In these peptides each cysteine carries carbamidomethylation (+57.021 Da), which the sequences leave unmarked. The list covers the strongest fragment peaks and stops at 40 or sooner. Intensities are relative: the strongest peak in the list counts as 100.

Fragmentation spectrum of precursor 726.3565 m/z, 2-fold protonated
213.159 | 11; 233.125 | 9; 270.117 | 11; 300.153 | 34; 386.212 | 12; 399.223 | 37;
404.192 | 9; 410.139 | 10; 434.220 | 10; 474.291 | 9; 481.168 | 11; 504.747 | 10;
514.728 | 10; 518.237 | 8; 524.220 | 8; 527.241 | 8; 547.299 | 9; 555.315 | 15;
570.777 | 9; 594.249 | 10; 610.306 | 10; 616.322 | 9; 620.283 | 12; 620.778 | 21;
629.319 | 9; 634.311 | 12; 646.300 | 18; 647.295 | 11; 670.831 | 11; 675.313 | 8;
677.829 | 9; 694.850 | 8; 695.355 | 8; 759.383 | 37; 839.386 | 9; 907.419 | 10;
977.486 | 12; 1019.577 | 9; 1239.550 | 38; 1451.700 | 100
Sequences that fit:
#1 VIADFM(ox)IQGGCPK, 99%
PTMs: oxidation on M6; Precursor error: +2.5 ppm; Matched intensity: 54%; Backbone bonds with an ion: 6 of 12
Matched peaks: {"213.159": "b2", "300.153": "int(IAD)", "399.223": "b4", "404.192": "y3", "410.139": "int(DFM(ox))", "518.237": "y5", "527.241": "y9(2+)", "620.283": "y11(2+)", "646.300": "y6", "675.313": "b6-H2O", "759.383": "y7", "1239.550": "y11", "1451.700": "prec"}

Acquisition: The sample analysed here came from Flavobacterium johnsoniae. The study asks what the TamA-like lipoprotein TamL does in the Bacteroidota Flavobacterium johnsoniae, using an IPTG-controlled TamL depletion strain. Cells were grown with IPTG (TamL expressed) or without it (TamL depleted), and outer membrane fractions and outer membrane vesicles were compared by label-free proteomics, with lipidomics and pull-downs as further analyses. Cleaved with trypsin. The peptides were measured on timsTOF Pro.